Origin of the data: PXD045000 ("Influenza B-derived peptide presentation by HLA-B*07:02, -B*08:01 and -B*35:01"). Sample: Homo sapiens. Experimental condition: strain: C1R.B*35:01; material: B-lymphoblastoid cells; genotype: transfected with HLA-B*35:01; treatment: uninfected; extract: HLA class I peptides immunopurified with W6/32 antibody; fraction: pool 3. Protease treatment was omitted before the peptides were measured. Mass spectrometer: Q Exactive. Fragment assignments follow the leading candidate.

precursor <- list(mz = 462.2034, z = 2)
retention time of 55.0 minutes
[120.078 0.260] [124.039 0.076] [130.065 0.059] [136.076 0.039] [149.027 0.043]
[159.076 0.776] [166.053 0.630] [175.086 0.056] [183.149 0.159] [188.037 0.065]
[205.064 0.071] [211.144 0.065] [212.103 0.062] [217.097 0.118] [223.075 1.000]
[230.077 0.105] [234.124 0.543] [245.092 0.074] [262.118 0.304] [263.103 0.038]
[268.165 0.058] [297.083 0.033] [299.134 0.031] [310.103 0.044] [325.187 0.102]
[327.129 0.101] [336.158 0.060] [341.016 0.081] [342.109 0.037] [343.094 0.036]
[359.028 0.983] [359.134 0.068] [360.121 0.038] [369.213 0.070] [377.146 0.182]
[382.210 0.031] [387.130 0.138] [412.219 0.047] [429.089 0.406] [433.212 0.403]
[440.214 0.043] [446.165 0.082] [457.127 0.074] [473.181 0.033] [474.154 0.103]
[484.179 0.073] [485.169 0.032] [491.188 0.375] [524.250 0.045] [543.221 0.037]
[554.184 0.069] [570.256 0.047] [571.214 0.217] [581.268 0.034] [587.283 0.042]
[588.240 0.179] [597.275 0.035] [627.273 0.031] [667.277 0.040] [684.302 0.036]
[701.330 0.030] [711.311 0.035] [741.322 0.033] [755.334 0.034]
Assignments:
- 166.05: y1 +M(+15.99)
- 223.08: y2 +G
- 336.16: y3 +L
- 433.21: y4 +P
- 262.12: b2 +NF
- 377.15: b3 +D
- 491.19: b4 +N
- 588.24: b5 +P
- 701.33: b6 +L
- 159.08: y2-64
- 205.06: y2-18
- 369.21: y4-64
- 245.09: b2-17
- 359.13: b3-18
- 360.12: b3-17
- 473.18: b4-18
- 571.21: b5-17
- 684.30: b6-17
- 741.32: b7-17
- 234.12: a2
- 183.15: int(PL-28)
- 211.14: int(PL)
- 212.10: int(NP)
- 230.08: int(DN)
- 263.10: int(FD)
- 268.17: int(PLG)
- 325.19: int(NPL)
- 327.13: int(DNP)
- 382.21: int(NPLG)
- 440.21: int(DNPL)
Peptide call: NFDNPLGM(+15.99)
Confidence in the match: high
Also possible: none found
Elemental formula: C39H58N10O14S
Error: +7.3 ppm
Matched intensity: 64%
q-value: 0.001
Protein match: Ubiquitin carboxyl-terminal hydrolase 15 (USP15, Q9Y4E8)
Protein positions: 327-334